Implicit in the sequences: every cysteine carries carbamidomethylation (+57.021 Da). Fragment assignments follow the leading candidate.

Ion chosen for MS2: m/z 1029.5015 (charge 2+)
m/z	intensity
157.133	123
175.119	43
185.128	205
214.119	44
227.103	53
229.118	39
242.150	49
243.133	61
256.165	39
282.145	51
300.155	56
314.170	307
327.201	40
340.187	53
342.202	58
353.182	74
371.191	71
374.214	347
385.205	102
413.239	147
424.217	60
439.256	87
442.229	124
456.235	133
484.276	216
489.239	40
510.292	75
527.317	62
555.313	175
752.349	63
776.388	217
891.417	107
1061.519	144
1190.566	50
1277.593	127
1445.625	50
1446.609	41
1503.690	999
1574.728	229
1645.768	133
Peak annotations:
175.119	y1 +R
374.214	y4 +GAA
489.239	y5 +D
776.388	y8 +SSL
891.417	y9 +D
1061.519	y11 +GL
1190.566	y12 +Q(+0.98)
1277.593	y13 +S
1503.690	y15 +PE
752.349	y15²⁺
1574.728	y16 +A
1645.768	y17 +A
185.128	b2 +AL
314.170	b3 +E
413.239	b4 +V
484.276	b5 +A
555.313	b6 +A
157.133	a2
527.317	a6
227.103	int(PE)
229.118	int(EV)
242.150	int(VAA)
243.133	int(LE)
282.145	int(EVA-H2O)
300.155	int(EVA)
342.202	int(LEV)
371.191	int(EVAA)
Putative IDs: {"ALEVAAPESQ(+0.98)GLDSSLDGAAR": "almost certain"}
Error: -1.4 ppm; Matched intensity: 82%; Backbone bonds with an ion: 13 of 20; Protein match: Transcription factor Sp6 (SP6, Q3SY56); Protein positions: 191-211; Organism: Homo sapiens; Observed mass: 2056.988 Da

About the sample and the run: The sample was sourced from Homo sapiens. The peptides result from digestion with trypsin. The data were collected using HCD fragmentation.